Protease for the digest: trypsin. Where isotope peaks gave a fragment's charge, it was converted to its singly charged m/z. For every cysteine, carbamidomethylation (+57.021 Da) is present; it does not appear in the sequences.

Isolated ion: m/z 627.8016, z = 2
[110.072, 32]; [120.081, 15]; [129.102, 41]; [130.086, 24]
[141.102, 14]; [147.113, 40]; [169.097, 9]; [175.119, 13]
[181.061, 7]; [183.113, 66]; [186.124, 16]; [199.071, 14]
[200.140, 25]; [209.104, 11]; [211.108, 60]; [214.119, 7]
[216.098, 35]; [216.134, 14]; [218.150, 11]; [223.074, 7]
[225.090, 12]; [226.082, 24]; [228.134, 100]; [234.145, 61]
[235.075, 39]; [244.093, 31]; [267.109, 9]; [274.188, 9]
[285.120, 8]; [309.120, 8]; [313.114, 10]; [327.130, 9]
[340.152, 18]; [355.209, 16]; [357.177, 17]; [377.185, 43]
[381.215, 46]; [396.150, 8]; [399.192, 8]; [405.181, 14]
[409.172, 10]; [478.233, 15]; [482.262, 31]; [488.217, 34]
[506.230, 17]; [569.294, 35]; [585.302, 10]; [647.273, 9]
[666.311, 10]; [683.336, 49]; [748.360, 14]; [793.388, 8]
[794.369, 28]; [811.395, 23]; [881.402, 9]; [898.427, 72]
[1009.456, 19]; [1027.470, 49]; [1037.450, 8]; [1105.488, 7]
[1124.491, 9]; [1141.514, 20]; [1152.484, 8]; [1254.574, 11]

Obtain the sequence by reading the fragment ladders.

Precursor neutral mass is 1253.589 Da (m/z 627.8016, charge state 2+).

y ions: C-terminus first, starting mass water plus a proton (19.018):
y1 147.113: +128.095 = K
y2 234.145: +87.032 = S
y3 381.215: +147.070 = F
y4 482.262: +101.047 = T
y5 569.294: +87.032 = S
y6 683.336: +114.042 = N
y7 811.395: +128.059 = Q
y8 898.427: +87.032 = S
y9 1027.470: +129.043 = E
y10 1141.514: +114.044 = N
Remaining mass between the last y ion and MH+: 113.08 = L/I

The b ladder begins at 1.007 (a proton) and is read from the N-terminus:
b2 228.134: +227.127 = perhaps A + R, or L/I + N, or Q + V (order unknown)
b3 357.177: +129.043 = E

Match = LNESQNSTFSK, mass (calc.) = 1253.589 Da. Caveat: nothing in these steps tells L from I.

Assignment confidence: firm, 99%
Fragment matches:
  228.134 b2
  898.427 y8
  234.145 y2
  211.108 b2-NH3
  683.336 y6
  1027.470 y9
  381.215 y3
  129.102 y1-H2O
  147.113 y1
  216.098 int. SQ
  569.294 y5
  244.093 int. NE
  482.262 y4
  794.369 y7-NH3
  200.140 a2
  130.086 y1-NH3
  226.082 int. NE-H2O
  811.395 y7
  1141.514 y10
  1009.456 y9-H2O
  340.152 b3-NH3
  357.177 b3
  120.081 imm F
  216.134 y2-H2O
  666.311 y6-NH3
  1124.491 y10-NH3
  881.402 y8-NH3
  793.388 y7-H2O